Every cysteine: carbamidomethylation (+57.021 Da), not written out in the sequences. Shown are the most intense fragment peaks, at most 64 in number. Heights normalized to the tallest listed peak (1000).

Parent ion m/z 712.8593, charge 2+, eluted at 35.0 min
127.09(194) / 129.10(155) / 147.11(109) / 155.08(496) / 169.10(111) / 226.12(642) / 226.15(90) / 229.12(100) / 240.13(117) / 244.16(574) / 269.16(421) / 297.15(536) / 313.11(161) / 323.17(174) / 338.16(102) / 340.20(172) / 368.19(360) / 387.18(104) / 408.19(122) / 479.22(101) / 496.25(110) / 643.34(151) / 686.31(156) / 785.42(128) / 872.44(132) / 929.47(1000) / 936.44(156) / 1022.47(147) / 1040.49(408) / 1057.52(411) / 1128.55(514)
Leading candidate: GPAAAQGSAAAQAEPK (high)
Formula: C59H97N19O22 | Calculated monoisotopic mass: 1423.7056 Da | Share of listed intensity explained: 85% | Protein match: Ubiquilin-2 (UBQLN2, F6TBT9) | Protein positions: 16-31 | Species: Macaca mulatta
Explained peaks: 929.47 = y10 | 226.12 = b3 | 244.16 = y2 | 297.15 = b4 | 1128.55 = y12 | 155.08 = b2 | 269.16 = a4 | 1057.52 = y11 | 1040.49 = y11-NH3 | 368.19 = b5 | 127.09 = a2 | 340.20 = a5 | 129.10 = y1-H2O | 643.34 = y6 | 872.44 = y9 | 785.42 = y8 | 240.13 = internal-PAA | 169.10 = internal-PA | 496.25 = b6 | 147.11 = y1 | 479.22 = b6-NH3 | 226.15 = y2-H2O

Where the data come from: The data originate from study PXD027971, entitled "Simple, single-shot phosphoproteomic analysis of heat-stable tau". Organisms in this study: Macaca mulatta and Rattus norvegicus. The sample: material: dorsolateral prefrontal cortex; time: 7 years of age; age group: young; extract: heat-stable fraction, total lysate (unenriched). Protein cleavage by trypsin. The measurements were made on Q Exactive.